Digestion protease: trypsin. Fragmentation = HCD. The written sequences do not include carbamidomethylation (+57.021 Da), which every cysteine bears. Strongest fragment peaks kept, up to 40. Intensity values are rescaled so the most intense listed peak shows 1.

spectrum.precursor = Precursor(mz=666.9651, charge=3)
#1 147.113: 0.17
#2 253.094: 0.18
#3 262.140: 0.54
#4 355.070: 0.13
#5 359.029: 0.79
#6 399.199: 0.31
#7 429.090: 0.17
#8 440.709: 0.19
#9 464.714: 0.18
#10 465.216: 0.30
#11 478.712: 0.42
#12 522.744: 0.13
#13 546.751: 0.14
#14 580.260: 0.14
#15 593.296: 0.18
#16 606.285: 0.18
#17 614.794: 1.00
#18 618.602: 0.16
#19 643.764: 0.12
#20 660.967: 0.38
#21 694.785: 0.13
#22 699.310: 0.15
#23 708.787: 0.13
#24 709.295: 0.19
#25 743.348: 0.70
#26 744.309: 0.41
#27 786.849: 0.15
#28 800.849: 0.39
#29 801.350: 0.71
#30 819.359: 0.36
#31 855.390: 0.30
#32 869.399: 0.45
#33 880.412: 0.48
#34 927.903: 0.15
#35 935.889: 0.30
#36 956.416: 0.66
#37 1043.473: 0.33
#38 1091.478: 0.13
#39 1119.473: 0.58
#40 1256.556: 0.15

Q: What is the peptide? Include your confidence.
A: TCHRTYHYHCALHDK
Probability: 99%
Lower-ranked matches: nothing close

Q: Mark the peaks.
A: 147.113 (y1), 253.094 (internal HD), 262.140 (y2), 399.199 (y3), 440.709 (y7^2), 478.712 (b7^2), 660.967 (precursor-H2O^3), 708.787 (b10^2), 743.348 (y6), 744.309 (b11^2), 800.849 (b12^2), 801.350 (b6-H2O), 819.359 (b6), 869.399 (y13^2), 880.412 (y7), 956.416 (b7), 1043.473 (y8), 1091.478 (a8), 1119.473 (b8), 1256.556 (b9)

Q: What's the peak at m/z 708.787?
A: Assignment for m/z 708.787: b10^2, i.e. the first 10 residues (TCHRTYHYHC), charge 2+.

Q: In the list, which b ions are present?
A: b6, b7, b8, b9, b10, b11 and b12.

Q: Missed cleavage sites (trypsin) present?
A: Uncut after R4; total 1.